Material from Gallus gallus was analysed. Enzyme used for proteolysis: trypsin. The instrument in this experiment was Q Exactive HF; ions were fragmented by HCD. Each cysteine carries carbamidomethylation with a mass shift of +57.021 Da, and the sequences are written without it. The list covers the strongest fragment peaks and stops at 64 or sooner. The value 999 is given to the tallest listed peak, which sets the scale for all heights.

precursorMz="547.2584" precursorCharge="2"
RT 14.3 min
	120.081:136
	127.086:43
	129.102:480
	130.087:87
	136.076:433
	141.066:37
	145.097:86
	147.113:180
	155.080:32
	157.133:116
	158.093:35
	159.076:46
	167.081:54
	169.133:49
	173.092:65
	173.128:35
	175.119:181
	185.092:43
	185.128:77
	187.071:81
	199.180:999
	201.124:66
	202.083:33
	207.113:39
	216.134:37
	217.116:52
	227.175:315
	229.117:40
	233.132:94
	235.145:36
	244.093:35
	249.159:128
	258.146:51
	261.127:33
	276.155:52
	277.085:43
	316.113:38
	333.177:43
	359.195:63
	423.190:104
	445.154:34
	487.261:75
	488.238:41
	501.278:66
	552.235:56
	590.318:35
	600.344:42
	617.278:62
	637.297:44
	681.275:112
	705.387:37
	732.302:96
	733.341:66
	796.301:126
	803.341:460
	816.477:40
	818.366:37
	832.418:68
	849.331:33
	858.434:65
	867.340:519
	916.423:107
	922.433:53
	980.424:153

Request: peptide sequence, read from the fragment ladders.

A neutral mass of 1092.502 Da follows from the precursor at m/z 547.2584 with charge 2+.

y series (read from the C-terminus; start 19.018, water plus a proton):
y1 147.113: +128.095 = K
y2 276.155: +129.042 = E
y3 423.190: +147.035 = M(+15.99)
y4 552.235: +129.045 = E
y5 681.275: +129.040 = E
y6 796.301: +115.026 = D
y7 867.340: +71.039 = A
y8 980.424: +113.084 = L/I
Going from the last y ion to the whole peptide (MH+): 113.09 = L/I

b series, N-terminal end first, starting from the mass of a proton (1.007):
b2 227.175: +226.168 = tentatively L/I + L/I
b? 818.366: +591.191 = a gap, left open
Last b ion to MH+ minus water: 257.13 = maybe A + W, or E + K, or R + T; order not shown

Peptide matched to the spectrum: ILADEEM[Oxidation]EK, computed mass 1092.501 Da. The steps do not tell L from I, so the letters chosen there are not shown by the ladders.

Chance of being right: 0.99
Peak identities: 199.180 (a2) | 867.340 (y7) | 129.102 (y1-H2O) | 803.341 (y7-CH4SO) | 227.175 (b2) | 147.113 (y1) | 980.424 (y8) | 796.301 (y6) | 157.133 (int LA-CO) | 681.275 (y5) | 916.423 (y8-CH4SO) | 423.190 (y3) | 732.302 (y6-CH4SO) | 130.087 (y1-NH3) | 187.071 (int AD) | 185.128 (int LA) | 359.195 (y3-CH4SO) | 617.278 (y5-CH4SO) | 552.235 (y4) | 276.155 (y2) | 258.146 (y2-H2O) | 159.076 (int AD-CO) | 277.085 (int EM[Oxidation]) | 488.238 (y4-CH4SO) | 316.113 (int ADE) | 818.366 (b7) | 445.154 (int ADEE) | 849.331 (y7-H2O)